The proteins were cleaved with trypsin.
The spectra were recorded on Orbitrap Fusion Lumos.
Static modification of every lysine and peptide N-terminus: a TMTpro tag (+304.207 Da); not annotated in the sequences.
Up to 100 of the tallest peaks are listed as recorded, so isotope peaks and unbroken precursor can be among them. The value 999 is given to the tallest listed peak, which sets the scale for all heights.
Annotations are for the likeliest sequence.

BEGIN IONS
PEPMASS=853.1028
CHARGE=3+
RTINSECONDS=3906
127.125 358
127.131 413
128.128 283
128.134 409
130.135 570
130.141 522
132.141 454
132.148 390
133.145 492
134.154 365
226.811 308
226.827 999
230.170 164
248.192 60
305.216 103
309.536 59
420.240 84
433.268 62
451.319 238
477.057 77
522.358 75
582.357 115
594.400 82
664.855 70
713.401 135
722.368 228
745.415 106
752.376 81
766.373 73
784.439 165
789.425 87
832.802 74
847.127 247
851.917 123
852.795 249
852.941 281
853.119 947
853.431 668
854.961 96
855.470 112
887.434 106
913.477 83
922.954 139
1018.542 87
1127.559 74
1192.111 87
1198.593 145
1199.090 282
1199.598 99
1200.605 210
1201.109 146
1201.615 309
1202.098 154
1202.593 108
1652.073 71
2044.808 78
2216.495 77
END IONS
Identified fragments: 127.125 is reporter; 127.131 is reporter; 128.128 is reporter; 128.134 is reporter; 130.135 is reporter; 130.141 is reporter; 132.141 is reporter; 132.148 is reporter; 133.145 is reporter; 134.154 is reporter; 305.216 is intact tag; 420.240 is b_1+; 451.319 is y_1+; 582.357 is y_2+; 664.855 is b_6++; 713.401 is y_3+; 722.368 is b_7++; 784.439 is y_4+; 855.470 is y_5+; 887.434 is b_10++; 922.954 is b_11++
Suggested sequence: N(deam)EMSKEDMQAAMMK
Confidence in the match: 98%
Modified residues: deamidation on N1
Precursor error: -0.5 ppm
Intensity explained: 45%
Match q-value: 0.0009
Protein match: Peptidyl-prolyl cis-trans isomerase (fkpA, Q6MK44)
Residues: 69-82
Observed mass: 2556.287 Da
Residues the ladder does not order: E2-E6, M8-Q9